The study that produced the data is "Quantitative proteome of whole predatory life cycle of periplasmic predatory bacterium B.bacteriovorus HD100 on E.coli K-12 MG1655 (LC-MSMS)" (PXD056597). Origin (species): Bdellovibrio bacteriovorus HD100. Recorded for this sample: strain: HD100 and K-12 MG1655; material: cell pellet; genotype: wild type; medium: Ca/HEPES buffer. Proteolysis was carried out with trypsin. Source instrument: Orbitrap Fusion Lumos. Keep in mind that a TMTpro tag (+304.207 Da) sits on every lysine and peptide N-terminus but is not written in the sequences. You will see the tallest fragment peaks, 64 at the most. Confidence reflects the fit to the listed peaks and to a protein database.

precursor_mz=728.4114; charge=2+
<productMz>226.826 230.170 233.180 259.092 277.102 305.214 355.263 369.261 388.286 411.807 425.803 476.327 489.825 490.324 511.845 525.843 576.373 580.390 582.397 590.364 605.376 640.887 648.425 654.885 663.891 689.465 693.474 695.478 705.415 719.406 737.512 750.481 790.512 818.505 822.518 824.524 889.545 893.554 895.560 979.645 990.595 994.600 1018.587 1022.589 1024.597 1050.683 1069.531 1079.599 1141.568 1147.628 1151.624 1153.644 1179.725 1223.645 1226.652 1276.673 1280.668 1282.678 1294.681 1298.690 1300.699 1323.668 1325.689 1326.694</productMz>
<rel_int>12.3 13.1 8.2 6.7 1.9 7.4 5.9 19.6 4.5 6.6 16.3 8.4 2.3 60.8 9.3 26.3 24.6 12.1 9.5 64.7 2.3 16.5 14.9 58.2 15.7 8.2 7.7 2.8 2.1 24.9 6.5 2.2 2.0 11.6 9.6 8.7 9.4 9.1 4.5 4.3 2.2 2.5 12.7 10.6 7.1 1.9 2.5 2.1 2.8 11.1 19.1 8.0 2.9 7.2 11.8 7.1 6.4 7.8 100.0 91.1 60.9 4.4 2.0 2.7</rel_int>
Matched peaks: y2-H2O 259.092; y2 277.102; cleaved tag 305.214; b4(2+) 525.843; b5(2+) 590.364; b6(2+) 654.885; prec-H2O(2+) 719.406; b1 737.512; b3 979.645; b4 1050.683; b5 1179.725
Best match: KLEAEEE - low, 60%; alternatively KIEAEEE - very low, 35%
These differ only by I and L, which have the same mass.
Measured neutral mass: 1454.808 Da